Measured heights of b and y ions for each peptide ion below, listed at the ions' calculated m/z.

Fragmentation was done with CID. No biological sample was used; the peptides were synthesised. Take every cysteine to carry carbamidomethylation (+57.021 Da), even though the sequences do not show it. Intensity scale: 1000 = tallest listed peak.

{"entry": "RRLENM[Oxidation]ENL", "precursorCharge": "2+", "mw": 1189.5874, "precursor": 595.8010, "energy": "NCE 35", "peaks": [[246.145, 22, "y2"], [278.172, 17, "b4²⁺"], [313.210, 52, "b2"], [335.193, 29, "b5²⁺"], [375.187, 7, "y3"], [408.711, 76, "b6²⁺"], [426.294, 52, "b3"], [473.232, 432, "b7²⁺"], [522.223, 155, "y4"], [555.336, 1000, "b4"], [636.266, 61, "y5"], [669.379, 34, "b5"], [765.308, 5, "y6"], [816.414, 3, "b6"], [878.392, 19, "y7"], [945.457, 4, "b7"], [1034.494, 13, "y8"], [1059.500, 1, "b8"]]}

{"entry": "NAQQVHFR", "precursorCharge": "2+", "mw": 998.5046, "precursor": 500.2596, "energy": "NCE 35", "peaks": [[175.119, 91, "y1"], [186.087, 97, "b2"], [314.146, 217, "b3"], [322.187, 546, "y2"], [343.690, 9, "y5²⁺"], [407.720, 369, "y6²⁺"], [413.204, 30, "b7²⁺"], [442.204, 171, "b4"], [443.238, 637, "y7²⁺"], [459.246, 1000, "y3"], [541.273, 206, "b5"], [558.315, 604, "y4"], [678.332, 372, "b6"], [686.373, 861, "y5"], [814.432, 493, "y6"], [825.400, 182, "b7"], [885.469, 10, "y7"]]}

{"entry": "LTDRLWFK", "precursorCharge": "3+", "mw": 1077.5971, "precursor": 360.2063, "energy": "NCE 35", "peaks": [[147.113, 91, "y1"], [147.594, 91, "y2²⁺"], [215.139, 1000, "b2"], [240.634, 31, "y3²⁺"], [243.637, 61, "b4²⁺"], [294.181, 181, "y2"], [297.176, 17, "y4²⁺"], [300.179, 63, "b5²⁺"], [330.166, 18, "b3"], [393.219, 84, "b6²⁺"], [466.753, 262, "b7²⁺"], [480.261, 275, "y3"], [486.267, 50, "b4"], [593.345, 37, "y4"], [599.351, 35, "b5"], [749.446, 1, "y5"], [785.430, 48, "b6"], [864.473, 1, "y6"], [932.499, 1, "b7"]]}

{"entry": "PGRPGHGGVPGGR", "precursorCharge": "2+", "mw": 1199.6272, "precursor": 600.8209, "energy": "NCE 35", "peaks": [[175.119, 16, "y1"], [311.183, 412, "b3"], [330.172, 56, "b7²⁺"], [368.696, 82, "y8²⁺"], [386.215, 201, "y4"], [397.207, 22, "y9²⁺"], [408.217, 37, "b9²⁺"], [408.235, 37, "b4"], [456.744, 22, "b10²⁺"], [465.257, 51, "b5"], [485.254, 84, "b11²⁺"], [485.283, 84, "y5"], [513.765, 139, "b12²⁺"], [523.784, 104, "y11²⁺"], [552.294, 150, "y12²⁺"], [659.337, 82, "b7"], [716.359, 58, "b8"], [736.385, 129, "y8"], [793.406, 10, "y9"], [815.427, 476, "b9"], [890.459, 1000, "y10"], [1026.523, 162, "b12"]]}